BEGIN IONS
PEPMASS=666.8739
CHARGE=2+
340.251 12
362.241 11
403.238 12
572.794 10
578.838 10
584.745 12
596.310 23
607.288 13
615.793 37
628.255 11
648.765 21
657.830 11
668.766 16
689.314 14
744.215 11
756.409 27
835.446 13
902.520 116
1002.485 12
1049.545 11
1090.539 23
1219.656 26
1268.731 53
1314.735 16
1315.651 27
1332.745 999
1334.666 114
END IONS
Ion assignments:
* 403.24 = y6(2+)
* 902.52 = y7 +P
* 1049.55 = y8 +M(ox)
* 1219.66 = y10 +GI
* 835.45 = b8
* 1332.75 = precursor
Rank 1: IGIM(ox)PGHIHKK(hib)
Certainty: 0.25
Alternatives: IGIM(ox)PGHIHK(hib)K - 0.15
The peaks do not settle the modification site.
Neutral mass: 1331.733 Da

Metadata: This one is from Mus musculus. Experimental condition: material: kidney. enzyme=trypsin. Acquisition instrument: timsTOF Pro. Processing: isotope clusters collapsed and converted to charge 1; other peaks left as measured.